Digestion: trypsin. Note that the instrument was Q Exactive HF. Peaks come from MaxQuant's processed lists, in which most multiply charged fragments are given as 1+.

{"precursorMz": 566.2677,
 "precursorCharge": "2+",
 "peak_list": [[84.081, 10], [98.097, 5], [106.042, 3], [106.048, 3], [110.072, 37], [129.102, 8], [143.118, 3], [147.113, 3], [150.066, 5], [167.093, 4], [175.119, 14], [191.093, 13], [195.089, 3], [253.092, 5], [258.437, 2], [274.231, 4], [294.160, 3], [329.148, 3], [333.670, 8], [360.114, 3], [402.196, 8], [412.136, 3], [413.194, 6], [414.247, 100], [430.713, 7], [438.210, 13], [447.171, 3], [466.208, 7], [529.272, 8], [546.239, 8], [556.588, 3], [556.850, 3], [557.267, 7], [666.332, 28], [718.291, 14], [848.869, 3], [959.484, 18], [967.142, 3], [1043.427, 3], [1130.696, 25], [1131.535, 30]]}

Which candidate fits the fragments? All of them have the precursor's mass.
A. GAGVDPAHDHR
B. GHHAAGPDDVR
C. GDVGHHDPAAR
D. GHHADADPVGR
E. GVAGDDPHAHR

C = GDVGHHDPAAR. Totals of matched b and y ions: 1 for A, 2 for B, 11 for C, 2 for D and 1 for E.

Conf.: 99%
Peaks accounted for: y_4 414.247 | H immonium 110.072 | parent 1131.535 | y_6 666.332 | y_9 959.484 | y_1 175.119 | b_7 718.291 | a_5 438.210 | y_5 529.272 | y_7^2+ 402.196 | y_6^2+ 333.670 | b_5 466.208 | y_8^2+ 430.713 | parent-18^2+ 557.267 | int(HD) 253.092 | int(GH-28) 167.093 | b_4 329.148 | int(GHHD) 447.171 | int(GH) 195.089